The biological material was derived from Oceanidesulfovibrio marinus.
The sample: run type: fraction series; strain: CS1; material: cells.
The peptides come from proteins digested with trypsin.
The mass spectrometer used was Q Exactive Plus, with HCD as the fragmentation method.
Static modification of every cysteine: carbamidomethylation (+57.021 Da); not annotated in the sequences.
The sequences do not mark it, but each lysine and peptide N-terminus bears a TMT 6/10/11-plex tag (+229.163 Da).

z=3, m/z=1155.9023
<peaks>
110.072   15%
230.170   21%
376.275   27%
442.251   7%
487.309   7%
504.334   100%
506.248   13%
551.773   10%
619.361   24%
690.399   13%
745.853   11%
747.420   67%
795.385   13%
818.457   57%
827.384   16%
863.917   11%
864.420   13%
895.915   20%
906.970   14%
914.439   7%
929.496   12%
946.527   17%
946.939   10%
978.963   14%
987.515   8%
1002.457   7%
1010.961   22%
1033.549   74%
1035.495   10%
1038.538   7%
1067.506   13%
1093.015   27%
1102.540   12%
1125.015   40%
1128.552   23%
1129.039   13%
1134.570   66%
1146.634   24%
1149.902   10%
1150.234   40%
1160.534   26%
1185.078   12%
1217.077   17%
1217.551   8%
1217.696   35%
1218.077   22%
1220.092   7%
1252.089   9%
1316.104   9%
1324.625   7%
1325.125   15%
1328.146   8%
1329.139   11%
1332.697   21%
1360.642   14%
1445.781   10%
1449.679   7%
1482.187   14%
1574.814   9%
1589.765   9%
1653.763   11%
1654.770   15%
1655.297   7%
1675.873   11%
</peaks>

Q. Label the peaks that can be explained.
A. {"immonium H": 110.072, "whole tag": 230.170, "y1": 376.275, "b2-CH4SO": 442.251, "y2-NH3": 487.309, "y2": 504.334, "b2": 506.248, "b7++": 551.773, "y3": 619.361, "y4": 690.399, "b10++": 745.853, "y5": 747.420, "y6": 818.457, "b11++": 827.384, "b12++": 895.915, "y15++": 906.970, "y7-NH3": 929.496, "b6": 987.515, "b14++": 1010.961, "y8": 1033.549, "b7-CH4SO": 1038.538, "b15++": 1067.506, "b7": 1102.540, "b16++": 1125.015, "prec-CH4SO+++": 1134.570, "y9": 1146.634, "prec-H2O+++": 1149.902, "prec-NH3+++": 1150.234, "b17++": 1160.534, "b18++": 1217.077, "b19-NH3++": 1252.089, "b20-NH3++": 1316.104, "b20++": 1324.625, "b20++ isotope": 1325.125, "y11": 1332.697, "y12": 1445.781, "y13": 1574.814, "b11-CH4SO": 1589.765, "b11": 1653.763, "b11 isotope": 1654.770, "y14": 1675.873}

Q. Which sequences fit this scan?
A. M(ox)EPLRDDMWAYHTELDALSQAGADQK (confidence 99%)

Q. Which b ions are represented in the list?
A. b2, b6, b7, b10, b11, b12, b14, b15, b16, b17, b18 and b20.